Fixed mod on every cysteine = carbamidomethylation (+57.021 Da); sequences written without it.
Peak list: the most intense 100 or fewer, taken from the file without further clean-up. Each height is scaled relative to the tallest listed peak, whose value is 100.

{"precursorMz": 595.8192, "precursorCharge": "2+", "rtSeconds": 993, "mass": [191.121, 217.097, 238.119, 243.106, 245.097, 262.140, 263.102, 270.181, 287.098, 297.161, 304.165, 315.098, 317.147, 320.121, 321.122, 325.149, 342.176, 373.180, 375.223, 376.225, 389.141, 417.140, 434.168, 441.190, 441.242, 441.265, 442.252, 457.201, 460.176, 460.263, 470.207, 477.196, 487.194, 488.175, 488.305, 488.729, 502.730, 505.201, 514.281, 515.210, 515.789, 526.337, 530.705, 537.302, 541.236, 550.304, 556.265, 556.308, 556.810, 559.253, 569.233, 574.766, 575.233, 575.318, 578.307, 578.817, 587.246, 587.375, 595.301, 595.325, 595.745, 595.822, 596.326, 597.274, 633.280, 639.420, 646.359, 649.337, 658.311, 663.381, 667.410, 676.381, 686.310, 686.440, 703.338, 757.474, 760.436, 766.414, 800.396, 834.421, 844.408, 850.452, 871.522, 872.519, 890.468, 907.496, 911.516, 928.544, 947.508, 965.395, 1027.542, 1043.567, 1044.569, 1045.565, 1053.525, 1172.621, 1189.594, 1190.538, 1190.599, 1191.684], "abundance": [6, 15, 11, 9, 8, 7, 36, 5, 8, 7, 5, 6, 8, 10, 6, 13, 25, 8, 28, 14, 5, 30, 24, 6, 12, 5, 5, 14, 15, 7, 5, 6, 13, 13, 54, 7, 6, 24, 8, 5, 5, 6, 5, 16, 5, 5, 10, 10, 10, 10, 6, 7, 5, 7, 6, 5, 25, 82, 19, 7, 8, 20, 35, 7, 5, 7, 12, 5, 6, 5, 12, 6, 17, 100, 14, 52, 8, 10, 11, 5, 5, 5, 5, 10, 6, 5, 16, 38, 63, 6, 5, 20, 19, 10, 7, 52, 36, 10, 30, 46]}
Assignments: 686.440 y_6, 587.375 y_5, 488.305 y_4, 757.474 y_7, 928.544 y_9, 263.102 b_2, 417.140 b_4-NH3, 375.223 y_3, 342.176 internal GNAV, 587.246 b_6-NH3, 505.201 b_5, 434.168 b_4, 595.822 parent++, 1043.567 y_10, 1044.569 y_10 isotope, 686.310 b_7-NH3, 911.516 y_9-NH3, 703.338 b_7, 376.225 y_3 isotope, 488.175 b_5-NH3, 487.194 b_5-H2O, 320.121 b_3, 1045.565 y_10 2nd isotope, 243.106 internal GNA, 287.098 internal DGN, 262.140 y_2, 871.522 y_8, 270.181 internal AVV
Possible sequences:
* FDGNAVVIIDK 90%
Modifications: none
Molecular formula: C54H87N13O17
Calculated monoisotopic mass: 1189.6343 Da
Mass error: -8.8 ppm
Explained intensity: 48%
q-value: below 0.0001
Source protein: Large ribosomal subunit protein uL14 (rplN, B2UMS9)
Location: 78-88
Order taken from the database: D10-K11

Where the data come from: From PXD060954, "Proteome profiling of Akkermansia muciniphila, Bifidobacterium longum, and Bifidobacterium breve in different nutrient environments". This sample is of Akkermansia muciniphila ATCC BAA-835 origin. Sample details: strain: ATCC BAA-835; treatment: monoculture; medium: BHI base medium; material: cell pellet; time: 24 h. Proteolysis: trypsin. Which instrument? timsTOF Pro.